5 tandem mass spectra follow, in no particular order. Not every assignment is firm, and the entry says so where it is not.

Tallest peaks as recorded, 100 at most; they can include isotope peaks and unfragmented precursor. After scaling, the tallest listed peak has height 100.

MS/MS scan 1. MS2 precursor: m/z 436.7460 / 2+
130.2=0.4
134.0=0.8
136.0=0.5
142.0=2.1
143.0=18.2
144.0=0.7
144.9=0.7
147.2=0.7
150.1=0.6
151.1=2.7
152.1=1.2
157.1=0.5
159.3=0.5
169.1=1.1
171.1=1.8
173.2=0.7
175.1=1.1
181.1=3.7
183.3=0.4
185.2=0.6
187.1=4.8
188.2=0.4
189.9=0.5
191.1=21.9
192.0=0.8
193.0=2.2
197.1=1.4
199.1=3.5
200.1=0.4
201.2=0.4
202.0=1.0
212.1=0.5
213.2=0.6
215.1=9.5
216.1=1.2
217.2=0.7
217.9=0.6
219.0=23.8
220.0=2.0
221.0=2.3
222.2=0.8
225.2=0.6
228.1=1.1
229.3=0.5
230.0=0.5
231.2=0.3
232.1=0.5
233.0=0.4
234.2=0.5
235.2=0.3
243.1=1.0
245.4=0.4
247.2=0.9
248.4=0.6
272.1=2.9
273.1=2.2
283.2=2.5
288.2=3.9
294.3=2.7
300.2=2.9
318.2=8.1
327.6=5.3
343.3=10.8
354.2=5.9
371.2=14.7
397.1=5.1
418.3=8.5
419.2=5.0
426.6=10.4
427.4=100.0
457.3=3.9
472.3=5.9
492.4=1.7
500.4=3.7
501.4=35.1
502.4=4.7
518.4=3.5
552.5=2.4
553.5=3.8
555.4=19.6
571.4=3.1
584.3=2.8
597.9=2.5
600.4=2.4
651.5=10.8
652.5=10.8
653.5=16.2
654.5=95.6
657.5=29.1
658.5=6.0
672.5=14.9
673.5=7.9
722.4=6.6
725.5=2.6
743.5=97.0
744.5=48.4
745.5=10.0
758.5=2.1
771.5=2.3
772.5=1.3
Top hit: SMVQYLK[Label:2H(4)]
Match probability: 90%
Runners-up: none in contention
Mods: a SILAC label on K7
Explained intensity: 37%
Species: Homo sapiens
Measured neutral mass: 871.477 Da
Assignments: 151.1 -> y1; 191.1 -> a2; 219.0 -> b2; 300.2 -> b3-H2O; 318.2 -> b3; 418.3 -> a4; 427.4 -> y3; 555.4 -> y4; 654.5 -> y5; 722.4 -> b6

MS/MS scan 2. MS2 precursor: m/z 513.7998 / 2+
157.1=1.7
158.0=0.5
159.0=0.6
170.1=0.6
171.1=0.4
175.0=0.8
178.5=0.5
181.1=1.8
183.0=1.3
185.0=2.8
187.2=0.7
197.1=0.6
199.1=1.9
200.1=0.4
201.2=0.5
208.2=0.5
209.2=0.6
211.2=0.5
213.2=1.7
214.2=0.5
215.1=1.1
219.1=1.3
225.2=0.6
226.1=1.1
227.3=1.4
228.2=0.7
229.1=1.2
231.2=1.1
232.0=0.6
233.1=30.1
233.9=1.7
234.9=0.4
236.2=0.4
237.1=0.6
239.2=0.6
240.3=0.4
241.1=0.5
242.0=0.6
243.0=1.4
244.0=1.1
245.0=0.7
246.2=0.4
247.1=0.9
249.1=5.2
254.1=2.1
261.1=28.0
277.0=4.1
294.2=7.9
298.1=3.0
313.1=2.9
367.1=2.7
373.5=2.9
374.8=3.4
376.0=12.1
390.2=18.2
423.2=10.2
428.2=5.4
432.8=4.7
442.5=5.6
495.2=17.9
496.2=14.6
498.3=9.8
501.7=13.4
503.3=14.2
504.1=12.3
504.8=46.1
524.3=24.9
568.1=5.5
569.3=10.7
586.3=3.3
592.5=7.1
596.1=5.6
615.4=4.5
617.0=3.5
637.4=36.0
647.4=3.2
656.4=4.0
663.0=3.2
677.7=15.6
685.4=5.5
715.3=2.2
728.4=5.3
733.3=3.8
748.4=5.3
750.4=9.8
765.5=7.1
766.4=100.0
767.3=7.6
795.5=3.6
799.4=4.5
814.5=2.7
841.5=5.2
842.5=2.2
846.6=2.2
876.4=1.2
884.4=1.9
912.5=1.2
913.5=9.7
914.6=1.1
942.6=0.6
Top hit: IFELTELR[Label:13C(6)]
Match probability: 99%
Runners-up: none in contention
Mods: a heavy SILAC label on R8
Explained intensity: 56%
Species: Homo sapiens
Measured neutral mass: 1025.585 Da
Assignments: 233.1 -> a2; 261.1 -> b2; 294.2 -> y2; 390.2 -> b3; 423.2 -> y3; 503.3 -> b4; 504.8 -> p-H2O^2; 524.3 -> y4; 586.3 -> b5-H2O; 637.4 -> y5; 715.3 -> b6-H2O; 733.3 -> b6; 748.4 -> y6-H2O; 766.4 -> y6; 767.3 -> y6 13C; 846.6 -> b7; 913.5 -> y7; 914.6 -> y7 13C

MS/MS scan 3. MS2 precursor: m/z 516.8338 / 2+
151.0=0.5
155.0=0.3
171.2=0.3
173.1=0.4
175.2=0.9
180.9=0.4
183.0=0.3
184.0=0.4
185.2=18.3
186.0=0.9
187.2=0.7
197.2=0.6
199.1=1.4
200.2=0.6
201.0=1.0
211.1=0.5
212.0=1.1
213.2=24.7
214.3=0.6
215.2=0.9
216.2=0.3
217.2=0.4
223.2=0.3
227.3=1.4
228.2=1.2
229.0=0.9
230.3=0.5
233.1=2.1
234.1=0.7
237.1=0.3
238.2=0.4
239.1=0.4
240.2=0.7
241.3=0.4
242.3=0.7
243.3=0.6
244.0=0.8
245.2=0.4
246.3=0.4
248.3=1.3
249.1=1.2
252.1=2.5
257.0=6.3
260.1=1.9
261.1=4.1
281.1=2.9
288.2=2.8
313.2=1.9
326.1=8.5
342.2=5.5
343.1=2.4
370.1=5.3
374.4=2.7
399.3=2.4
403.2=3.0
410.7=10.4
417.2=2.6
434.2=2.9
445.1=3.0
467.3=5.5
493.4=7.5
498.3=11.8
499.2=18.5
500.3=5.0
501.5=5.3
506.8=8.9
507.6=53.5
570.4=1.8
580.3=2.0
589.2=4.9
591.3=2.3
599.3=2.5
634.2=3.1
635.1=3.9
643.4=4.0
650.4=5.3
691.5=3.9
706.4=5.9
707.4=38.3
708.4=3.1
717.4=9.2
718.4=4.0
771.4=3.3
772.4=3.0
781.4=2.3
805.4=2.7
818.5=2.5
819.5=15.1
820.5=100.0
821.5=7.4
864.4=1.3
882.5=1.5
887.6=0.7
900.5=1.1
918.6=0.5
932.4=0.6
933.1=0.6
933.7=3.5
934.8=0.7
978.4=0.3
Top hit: VLLGEGVLTK[Label:2H(4)]
Match probability: 95%
Runners-up: none in contention
Mods: a SILAC label on K10
Explained intensity: 55%
Measured neutral mass: 1031.653 Da
Assignments: 185.2 -> a2; 213.2 -> b2; 252.1 -> y2; 326.1 -> b3; 410.7 -> y8^2; 467.3 -> y9^2; 507.6 -> p-H2O^2; 707.4 -> y7; 708.4 -> y7 13C; 781.4 -> b8; 820.5 -> y8; 821.5 -> y8 13C

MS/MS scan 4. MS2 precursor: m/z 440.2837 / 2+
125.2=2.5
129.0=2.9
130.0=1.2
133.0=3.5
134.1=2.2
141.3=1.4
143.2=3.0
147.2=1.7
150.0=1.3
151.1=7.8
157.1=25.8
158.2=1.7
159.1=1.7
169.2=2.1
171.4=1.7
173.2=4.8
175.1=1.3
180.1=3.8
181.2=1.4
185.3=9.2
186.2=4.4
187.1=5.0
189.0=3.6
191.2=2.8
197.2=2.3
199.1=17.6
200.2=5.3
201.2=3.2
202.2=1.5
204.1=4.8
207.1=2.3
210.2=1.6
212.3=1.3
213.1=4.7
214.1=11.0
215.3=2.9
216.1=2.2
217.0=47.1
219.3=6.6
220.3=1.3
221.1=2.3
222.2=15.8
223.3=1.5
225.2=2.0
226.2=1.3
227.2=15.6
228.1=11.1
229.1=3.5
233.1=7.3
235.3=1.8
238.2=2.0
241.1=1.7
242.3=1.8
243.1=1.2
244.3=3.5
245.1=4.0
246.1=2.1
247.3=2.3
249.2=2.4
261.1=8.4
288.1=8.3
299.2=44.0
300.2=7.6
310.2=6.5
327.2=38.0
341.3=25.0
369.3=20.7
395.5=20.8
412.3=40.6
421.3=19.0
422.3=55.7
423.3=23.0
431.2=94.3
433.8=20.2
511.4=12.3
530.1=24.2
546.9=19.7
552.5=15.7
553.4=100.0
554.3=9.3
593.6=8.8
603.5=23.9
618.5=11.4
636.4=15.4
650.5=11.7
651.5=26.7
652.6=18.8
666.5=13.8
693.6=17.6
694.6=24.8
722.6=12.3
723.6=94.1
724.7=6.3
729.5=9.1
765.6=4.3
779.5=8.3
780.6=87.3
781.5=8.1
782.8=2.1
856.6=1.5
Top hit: VGGLLAFAK[Label:2H(4)]
Match probability: 99%
Runners-up: none in contention
Mods: a SILAC label on K9
Explained intensity: 47%
Species: Homo sapiens
Measured neutral mass: 878.553 Da
Assignments: 151.1 -> y1; 157.1 -> b2; 204.1 -> y2-H2O; 214.1 -> b3; 222.2 -> y2; 327.2 -> b4; 369.3 -> y3; 422.3 -> b5-H2O; 431.2 -> p-H2O^2; 511.4 -> b6; 553.4 -> y5; 554.3 -> y5 13C; 666.5 -> y6; 723.6 -> y7; 724.7 -> y7 13C; 729.5 -> b8; 780.6 -> y8; 781.5 -> y8 13C

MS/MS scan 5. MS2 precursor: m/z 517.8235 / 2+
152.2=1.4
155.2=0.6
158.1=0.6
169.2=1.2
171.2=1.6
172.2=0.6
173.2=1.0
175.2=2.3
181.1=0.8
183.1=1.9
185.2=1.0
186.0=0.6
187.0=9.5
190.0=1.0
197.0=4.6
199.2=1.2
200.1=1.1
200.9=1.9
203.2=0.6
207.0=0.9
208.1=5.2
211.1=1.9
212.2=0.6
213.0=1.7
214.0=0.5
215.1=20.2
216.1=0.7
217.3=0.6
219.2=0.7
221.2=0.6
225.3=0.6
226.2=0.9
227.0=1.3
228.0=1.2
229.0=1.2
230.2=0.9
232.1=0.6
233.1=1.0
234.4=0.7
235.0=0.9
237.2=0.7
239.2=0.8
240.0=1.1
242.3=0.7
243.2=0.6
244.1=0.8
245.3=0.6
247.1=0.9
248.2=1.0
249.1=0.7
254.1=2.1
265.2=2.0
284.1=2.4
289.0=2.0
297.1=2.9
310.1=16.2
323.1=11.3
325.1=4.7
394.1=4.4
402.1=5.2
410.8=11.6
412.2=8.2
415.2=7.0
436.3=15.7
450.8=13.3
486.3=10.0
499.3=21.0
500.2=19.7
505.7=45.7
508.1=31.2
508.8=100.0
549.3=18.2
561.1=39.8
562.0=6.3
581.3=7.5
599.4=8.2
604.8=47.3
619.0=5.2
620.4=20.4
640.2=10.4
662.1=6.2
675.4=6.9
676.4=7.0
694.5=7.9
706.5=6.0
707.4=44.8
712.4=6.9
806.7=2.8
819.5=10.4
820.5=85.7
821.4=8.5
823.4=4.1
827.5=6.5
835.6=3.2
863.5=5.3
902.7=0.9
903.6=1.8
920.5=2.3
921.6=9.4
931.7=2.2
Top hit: LTLSALLDGK[Label:2H(4)]
Match probability: 50%
Runners-up: LTLSALIDGK[Label:2H(4)], probability 50%
Mass alone cannot separate the I and L versions.
Measured neutral mass: 1033.632 Da
Assignments for the first candidate: 187.0 -> a2; 208.1 -> y2; 215.1 -> b2; 310.1 -> b3-H2O; 323.1 -> y3; 410.8 -> y8^2; 415.2 -> b4; 436.3 -> y4; 486.3 -> b5; 508.8 -> p-H2O^2; 549.3 -> y5; 581.3 -> b6-H2O; 599.4 -> b6; 620.4 -> y6; 694.5 -> b7-H2O; 707.4 -> y7; 712.4 -> b7; 820.5 -> y8; 821.4 -> y8 13C; 827.5 -> b8; 921.6 -> y9

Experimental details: Material from Homo sapiens was analysed. Affinity purification of GFP-tagged H/ACA RNP proteins (NAF1, NHP2, GAR1) from inducible HEK293 cells with SILAC labelling against control cells without the tagged protein. The aim is to map the interactome and the assembly intermediates of box H/ACA RNPs. Experimental condition: strain: Flp-In T-REx 293; material: cells; time: 3 h induction. Proteolysis: trypsin. MS/MS acquired on LTQ Orbitrap Elite. Fragment masses are of low resolution, good to about 0.5 m/z.